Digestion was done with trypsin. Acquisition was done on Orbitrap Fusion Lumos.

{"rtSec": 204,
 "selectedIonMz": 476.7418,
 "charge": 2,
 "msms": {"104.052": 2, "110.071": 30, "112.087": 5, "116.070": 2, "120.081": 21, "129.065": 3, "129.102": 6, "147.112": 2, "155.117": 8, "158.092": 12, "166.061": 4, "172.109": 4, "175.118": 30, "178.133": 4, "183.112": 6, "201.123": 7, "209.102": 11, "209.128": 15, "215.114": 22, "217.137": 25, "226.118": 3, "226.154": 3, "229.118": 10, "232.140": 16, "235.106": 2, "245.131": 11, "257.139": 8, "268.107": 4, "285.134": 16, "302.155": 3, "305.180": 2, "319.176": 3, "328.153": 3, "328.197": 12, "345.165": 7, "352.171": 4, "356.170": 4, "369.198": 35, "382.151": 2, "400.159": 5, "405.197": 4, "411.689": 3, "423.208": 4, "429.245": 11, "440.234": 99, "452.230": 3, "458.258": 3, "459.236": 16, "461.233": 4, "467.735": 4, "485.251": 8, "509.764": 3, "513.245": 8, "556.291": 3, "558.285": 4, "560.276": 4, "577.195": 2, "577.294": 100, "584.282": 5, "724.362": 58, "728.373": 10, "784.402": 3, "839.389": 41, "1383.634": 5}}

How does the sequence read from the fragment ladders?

The neutral mass is 951.469 Da for the 2+ precursor at m/z 476.7418.

y series, C-terminal end first, starting from the mass of water plus a proton (19.018):
y1 175.118: +156.100 = R
y2 232.140: +57.022 = G
y3 369.198: +137.058 = H
y4 440.234: +71.036 = A
y5 577.294: +137.060 = H
y6 724.362: +147.068 = F
y7 839.389: +115.027 = D
Between the last y ion and the whole peptide (MH+): 113.09 = L/I

The b ions, taken from the N-terminus, build up from a proton (1.007):
b2 229.118: +228.111 = a gap that fits D + L/I, or E + V, or M + P (order open)
b4 513.245: +284.127 = a gap that fits F + H (order open)
b5 584.282: +71.037 = A
Delta mass, final b ion to full peptide (MH+ minus water): 350.18 = a stretch of undetermined residues

Matched to LDFHAHGR, 951.467 Da calc. The masses do not tell L from I, so that choice is not read from the ladders.

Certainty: almost certain, 99%
Fragment matches: 577.294 y5, 440.234 y4, 724.362 y6, 839.389 y7, 369.198 y3, 110.071 imm(H), 175.118 y1, 215.114 y2-NH3, 120.081 imm(F), 232.140 y2, 285.134 FH internal, 158.092 y1-NH3, 209.102 HA internal, 229.118 b2, 513.245 b4, 485.251 a4, 257.139 FH-CO internal, 201.123 a2, 112.087 imm(R-NH3), 584.282 b5, 400.159 DFH internal, 352.171 y3-NH3, 423.208 y4-NH3, 356.170 FHA internal, 467.735 prec-H2O^2, 411.689 y7-NH3^2